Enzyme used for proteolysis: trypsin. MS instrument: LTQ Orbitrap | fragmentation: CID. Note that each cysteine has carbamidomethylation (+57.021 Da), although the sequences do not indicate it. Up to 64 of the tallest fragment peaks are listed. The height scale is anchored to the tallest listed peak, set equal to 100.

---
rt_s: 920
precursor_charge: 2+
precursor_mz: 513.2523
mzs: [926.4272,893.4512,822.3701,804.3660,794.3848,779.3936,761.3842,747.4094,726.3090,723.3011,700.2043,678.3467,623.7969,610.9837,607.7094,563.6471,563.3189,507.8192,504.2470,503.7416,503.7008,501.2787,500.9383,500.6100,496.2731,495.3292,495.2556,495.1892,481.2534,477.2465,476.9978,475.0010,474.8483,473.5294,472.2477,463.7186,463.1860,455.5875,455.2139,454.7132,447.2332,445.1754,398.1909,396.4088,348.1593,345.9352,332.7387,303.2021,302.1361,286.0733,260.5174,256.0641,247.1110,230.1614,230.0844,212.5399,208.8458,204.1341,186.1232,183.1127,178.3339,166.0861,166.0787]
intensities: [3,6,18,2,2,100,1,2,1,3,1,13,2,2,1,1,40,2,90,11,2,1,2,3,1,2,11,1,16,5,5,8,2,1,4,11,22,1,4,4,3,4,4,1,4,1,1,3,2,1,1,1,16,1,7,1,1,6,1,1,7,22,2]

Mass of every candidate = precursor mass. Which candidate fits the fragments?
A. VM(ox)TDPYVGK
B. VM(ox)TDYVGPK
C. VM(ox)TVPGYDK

A.

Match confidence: 99%
Assignments: b2-CH4SO+ = 183.11, y2-H2O+ = 186.12, y2+ = 204.13, b2+ = 247.11, y3+ = 303.20, b3+ = 348.16, b4-H2O+ = 445.18, y8-H2O++ = 454.71, b4+ = 463.19, y8++ = 463.72, precursor-CH4SO++ = 481.25, precursor-H2O++ = 504.25, y5+ = 563.32, y6+ = 678.35, b6+ = 723.30, y7-H2O+ = 761.38, y7+ = 779.39, b7-H2O+ = 804.37, b7+ = 822.37, y8+ = 926.43